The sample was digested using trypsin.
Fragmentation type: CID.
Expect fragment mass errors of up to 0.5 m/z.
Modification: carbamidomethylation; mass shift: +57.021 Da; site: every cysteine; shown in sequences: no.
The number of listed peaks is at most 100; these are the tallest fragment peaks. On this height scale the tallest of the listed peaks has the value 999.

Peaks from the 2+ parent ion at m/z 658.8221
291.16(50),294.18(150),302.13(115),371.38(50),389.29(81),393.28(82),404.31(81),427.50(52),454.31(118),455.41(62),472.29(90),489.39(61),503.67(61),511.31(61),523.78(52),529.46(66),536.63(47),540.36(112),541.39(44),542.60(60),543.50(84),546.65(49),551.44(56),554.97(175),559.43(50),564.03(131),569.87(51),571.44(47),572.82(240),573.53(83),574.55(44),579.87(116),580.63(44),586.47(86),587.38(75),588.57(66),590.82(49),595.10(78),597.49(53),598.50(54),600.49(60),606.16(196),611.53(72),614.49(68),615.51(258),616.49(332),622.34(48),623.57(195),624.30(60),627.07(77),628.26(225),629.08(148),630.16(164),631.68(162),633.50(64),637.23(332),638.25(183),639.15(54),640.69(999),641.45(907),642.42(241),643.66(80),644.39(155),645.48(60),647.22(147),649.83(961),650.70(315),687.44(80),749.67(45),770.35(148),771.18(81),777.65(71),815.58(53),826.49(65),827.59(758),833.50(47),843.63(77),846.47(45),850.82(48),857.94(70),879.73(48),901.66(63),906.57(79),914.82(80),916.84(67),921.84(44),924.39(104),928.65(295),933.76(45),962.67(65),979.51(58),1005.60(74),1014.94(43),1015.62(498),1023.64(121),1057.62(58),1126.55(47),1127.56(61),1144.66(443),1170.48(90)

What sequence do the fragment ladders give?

Neutral mass 1315.630 Da (precursor m/z 658.8221, 2+).

y series, read from the C-terminus, starting from water plus a proton (19.018):
y2 294.18: +275.16 = a gap, perhaps C(+57.02) + D, or F + K/Q, or K/Q + M(+15.99)
y3 393.28: +99.10 = V
y4 540.36: +147.08 = F
y6 770.35: +229.99 = a gap, perhaps D + D, or E + T, or M + V
y7 827.59: +57.24 = G
y8 928.65: +101.06 = T
y9 1015.62: +86.97 = S
y10 1144.66: +129.04 = E
MH+ exceeds the last y ion by 171.98, corresponding to a gap, perhaps A + T, or D + G

b ladder as read from the N-terminus, with a proton (1.007) as the base:
b(n) 302.13: +301.12 = a gap, perhaps D + W
b(n) 389.29: +87.16 = S
b(n) 924.39: +535.10 = residues not identified by this step
b(n) 1023.64: +99.25 = V
b(n) 1170.48: +146.84 = F
Remainder from the last b ion to MH+ minus water: 128.15 = K/Q

Combined: (171.98 Da)ESTG(229.99 Da)FVF(K/Q). These steps give only the mass of each gap.

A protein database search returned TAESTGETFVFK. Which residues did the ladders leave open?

171.98: TA, 172.085 by calculation
229.99: ET, 230.090 by calculation
Its calculated mass is 1315.630 Da, and the precursor gives 1315.630.

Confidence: confident, 99%
Labelled peaks: 294.18 (y2) | 302.13 (b3) | 371.38 (b4-H2O) | 389.29 (b4) | 393.28 (y3) | 472.29 (b5-H2O) | 529.46 (b6-H2O) | 540.36 (y4) | 541.39 (y4 isotope) | 572.82 (y10(2+)) | 649.83 (parent-H2O(2+)) | 770.35 (y6) | 771.18 (y6 isotope) | 827.59 (y7) | 906.57 (b9-H2O) | 924.39 (b9) | 928.65 (y8) | 1005.60 (b10-H2O) | 1015.62 (y9) | 1023.64 (b10) | 1126.55 (y10-H2O) | 1144.66 (y10) | 1170.48 (b11)